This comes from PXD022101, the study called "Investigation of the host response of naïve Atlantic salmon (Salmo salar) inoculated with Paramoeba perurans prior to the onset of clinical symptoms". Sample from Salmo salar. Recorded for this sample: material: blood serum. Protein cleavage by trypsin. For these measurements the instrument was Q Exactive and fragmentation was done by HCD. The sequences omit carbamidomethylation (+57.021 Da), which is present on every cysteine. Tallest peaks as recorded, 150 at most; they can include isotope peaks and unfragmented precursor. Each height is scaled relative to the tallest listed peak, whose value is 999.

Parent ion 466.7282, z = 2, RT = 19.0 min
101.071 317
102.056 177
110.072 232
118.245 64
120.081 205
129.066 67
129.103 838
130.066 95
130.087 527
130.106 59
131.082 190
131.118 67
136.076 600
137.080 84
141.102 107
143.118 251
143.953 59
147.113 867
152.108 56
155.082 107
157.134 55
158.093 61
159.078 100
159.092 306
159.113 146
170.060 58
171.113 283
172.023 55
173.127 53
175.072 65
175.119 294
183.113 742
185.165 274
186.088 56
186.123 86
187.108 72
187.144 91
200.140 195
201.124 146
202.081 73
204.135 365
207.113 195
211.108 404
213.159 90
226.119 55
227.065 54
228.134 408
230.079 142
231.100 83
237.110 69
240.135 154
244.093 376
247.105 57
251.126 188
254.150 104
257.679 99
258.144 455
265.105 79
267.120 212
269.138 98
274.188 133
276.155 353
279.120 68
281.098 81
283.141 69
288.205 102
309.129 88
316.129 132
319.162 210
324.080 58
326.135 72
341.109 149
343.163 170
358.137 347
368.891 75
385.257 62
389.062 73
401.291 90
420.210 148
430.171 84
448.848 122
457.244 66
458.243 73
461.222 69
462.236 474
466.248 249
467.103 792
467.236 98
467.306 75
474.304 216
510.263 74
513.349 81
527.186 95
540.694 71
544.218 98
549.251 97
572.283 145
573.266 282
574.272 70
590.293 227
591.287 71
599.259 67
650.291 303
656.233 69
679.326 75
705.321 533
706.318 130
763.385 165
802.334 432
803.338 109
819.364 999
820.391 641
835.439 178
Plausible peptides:
* LNDQWEK - 0.99
PTMs: none
Formula: C41H61N11O14
Calculated mass: 931.4399 Da
Matched intensity: 41%
Bond coverage: 6 of 6
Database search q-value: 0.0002
Observed mass: 931.442 Da
Marked peaks: 101.071 imm Q, 102.056 imm E, 129.103 y(1)-H2O, 130.087 y(1)-NH3, 130.106 y(1)-H2O+i, 147.113 y(1), 159.092 imm W, 200.140 a(2), 211.108 b(2)-NH3, 228.134 b(2), 258.144 y(2)-H2O, 276.155 y(2), 326.135 b(3)-NH3, 343.163 b(3), 358.137 internal NDQ, 430.171 internal DQW, 462.236 y(3), 544.218 internal NDQW, 572.283 y(4)-H2O, 573.266 y(4)-NH3, 574.272 y(4)-NH3+i, 590.293 y(4), 705.321 y(5), 802.334 y(6)-NH3, 803.338 y(6)-NH3+i, 819.364 y(6)